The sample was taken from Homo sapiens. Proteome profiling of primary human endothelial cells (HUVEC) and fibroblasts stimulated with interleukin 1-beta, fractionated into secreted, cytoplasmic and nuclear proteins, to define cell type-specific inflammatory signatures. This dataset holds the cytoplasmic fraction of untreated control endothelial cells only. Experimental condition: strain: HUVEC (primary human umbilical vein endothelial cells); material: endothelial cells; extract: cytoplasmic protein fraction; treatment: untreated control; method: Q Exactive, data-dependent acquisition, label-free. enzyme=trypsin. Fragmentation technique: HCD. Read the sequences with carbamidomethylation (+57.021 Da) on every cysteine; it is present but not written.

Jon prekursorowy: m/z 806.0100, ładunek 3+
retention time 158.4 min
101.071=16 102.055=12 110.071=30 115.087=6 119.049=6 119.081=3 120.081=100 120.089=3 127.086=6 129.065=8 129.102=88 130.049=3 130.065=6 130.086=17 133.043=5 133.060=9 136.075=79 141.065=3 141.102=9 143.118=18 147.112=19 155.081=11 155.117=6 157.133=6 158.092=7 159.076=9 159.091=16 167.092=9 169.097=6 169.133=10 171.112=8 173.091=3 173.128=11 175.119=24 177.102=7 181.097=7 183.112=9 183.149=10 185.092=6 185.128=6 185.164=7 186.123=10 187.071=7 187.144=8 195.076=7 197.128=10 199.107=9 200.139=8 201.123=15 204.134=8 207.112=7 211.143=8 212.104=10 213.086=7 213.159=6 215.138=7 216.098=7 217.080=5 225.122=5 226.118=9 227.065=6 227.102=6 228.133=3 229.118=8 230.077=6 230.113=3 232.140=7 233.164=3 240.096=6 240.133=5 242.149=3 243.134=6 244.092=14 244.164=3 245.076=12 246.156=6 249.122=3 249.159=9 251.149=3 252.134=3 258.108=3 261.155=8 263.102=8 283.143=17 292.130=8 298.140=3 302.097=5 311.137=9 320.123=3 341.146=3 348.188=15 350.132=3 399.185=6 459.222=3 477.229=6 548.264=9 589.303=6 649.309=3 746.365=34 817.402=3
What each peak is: 120.081 (imm. F) | 129.102 (y1-H2O) | 136.075 (imm. Y) | 746.365 (y8) | 147.112 (y1) | 283.143 (a2) | 130.086 (y1-NH3) | 101.071 (imm. Q) | 348.188 (y4) | 102.055 (imm. E) | 186.123 (y2-H2O) | 548.264 (y6) | 311.137 (b2) | 261.155 (y3) | 292.130 (internal-YAG) | 204.134 (y2) | 477.229 (y5) | 399.185 (internal-PTAE) | 302.097 (internal-N(+0.98)GE) | 459.222 (y5-H2O) | 350.132 (internal-GEY) | 320.123 (internal-FN(+0.98)G) | 230.113 (y5-H2O^2+) | 649.309 (y7)
Best match: FYFN(+0.98)GEYAGFDETQPTAESGGK (0.80) or FYFNGEYAGFDETQ(+0.98)PTAESGGK (0.10)